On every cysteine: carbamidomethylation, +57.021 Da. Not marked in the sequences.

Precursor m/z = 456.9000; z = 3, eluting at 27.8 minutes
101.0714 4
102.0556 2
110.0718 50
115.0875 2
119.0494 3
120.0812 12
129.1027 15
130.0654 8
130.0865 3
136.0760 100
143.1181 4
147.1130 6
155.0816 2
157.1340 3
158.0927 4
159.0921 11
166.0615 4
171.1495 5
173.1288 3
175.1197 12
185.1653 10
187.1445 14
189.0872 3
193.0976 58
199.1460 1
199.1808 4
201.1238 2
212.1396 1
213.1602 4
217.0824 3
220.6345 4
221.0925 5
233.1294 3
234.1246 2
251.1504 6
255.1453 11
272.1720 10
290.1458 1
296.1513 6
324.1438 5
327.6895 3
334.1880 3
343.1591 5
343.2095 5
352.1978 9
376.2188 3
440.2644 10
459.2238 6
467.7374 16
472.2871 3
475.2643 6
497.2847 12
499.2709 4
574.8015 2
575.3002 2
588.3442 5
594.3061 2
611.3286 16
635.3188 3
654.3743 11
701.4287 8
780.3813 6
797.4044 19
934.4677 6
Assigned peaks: {"110.0718": "H immonium", "136.0760": "Y immonium", "155.0816": "int. GP", "158.0927": "y1-17", "159.0921": "W immonium", "175.1197": "y1", "193.0976": "a2", "220.6345": "y4(2+)", "221.0925": "b2", "251.1504": "int. IH", "255.1453": "y2-17", "272.1720": "y2", "296.1513": "int. HW-28", "324.1438": "int. HW", "334.1880": "int. TIH-18", "343.2095": "y3", "352.1978": "int. TIH", "440.2644": "y4", "459.2238": "y8-17(2+)", "467.7374": "y8(2+)", "497.2847": "y5", "574.8015": "y10(2+)", "575.3002": "y10(2+) M+1", "594.3061": "y6-17", "611.3286": "y6", "780.3813": "y7-17", "797.4044": "y7", "934.4677": "y8"}
Best hit: GYTIHWNGPAPR [99%]
Theoretical neutral mass: 1367.6735 Da
Error: +3.4 ppm
Share of listed intensity explained: 70%
Cleavages seen: 9 of 11
Protein: Cell surface hyaluronidase (Cemip2, Q5FWI3)
Order not shown by the fragments: G1-Y2, T3-I4

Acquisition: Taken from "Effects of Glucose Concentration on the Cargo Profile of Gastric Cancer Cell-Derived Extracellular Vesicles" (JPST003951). The sample was taken from Mus musculus. The sample: strain: GAN-KP gastric cancer cells; material: extracellular vesicles from conditioned medium. Digest: trypsin. Analysis was carried out on Q Exactive.